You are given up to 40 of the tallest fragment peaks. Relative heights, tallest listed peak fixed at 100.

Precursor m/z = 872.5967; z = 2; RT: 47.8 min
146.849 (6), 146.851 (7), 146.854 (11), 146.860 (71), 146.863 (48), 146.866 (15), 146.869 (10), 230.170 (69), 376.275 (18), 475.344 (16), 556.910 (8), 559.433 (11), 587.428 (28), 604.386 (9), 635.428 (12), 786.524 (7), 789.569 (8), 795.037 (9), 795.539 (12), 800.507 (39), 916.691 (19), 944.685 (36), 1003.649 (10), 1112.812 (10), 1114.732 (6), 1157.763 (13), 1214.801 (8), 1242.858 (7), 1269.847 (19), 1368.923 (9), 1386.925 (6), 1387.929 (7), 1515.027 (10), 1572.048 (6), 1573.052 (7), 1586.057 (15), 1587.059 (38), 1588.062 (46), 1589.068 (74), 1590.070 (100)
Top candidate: (+229.16)-K(+229.16)K(+229.16)PVEVK(+229.16)
Conf.: secure
Modified residues: a TMT 6/10/11-plex tag on the N-terminus, a TMT 6/10/11-plex tag on K1, a TMT 6/10/11-plex tag on K2 and a TMT 6/10/11-plex tag on K7
Calculated mass: 1743.1794 Da
Cleavages seen: 5 of 6
Protein: FACT complex subunit SSRP1 (SSRP1, Q08945)
Stretches of unproven order: P3-V4
Peak labels: 230.170 intact tag, 376.275 y1, 475.344 y2, 559.433 a1, 587.428 b1, 604.386 y3, 635.428 b5++, 800.507 y5, 916.691 a2, 944.685 b2, 1157.763 y6, 1269.847 b5, 1368.923 b6

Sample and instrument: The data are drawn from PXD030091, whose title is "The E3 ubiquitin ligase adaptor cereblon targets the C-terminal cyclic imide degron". Species listed for the study: Homo sapiens and Bos taurus. Recorded for this sample: strain: MM.1S; material: cells. Proteolytic enzyme: trypsin. MS/MS on Orbitrap Fusion Lumos, fragmentation by HCD.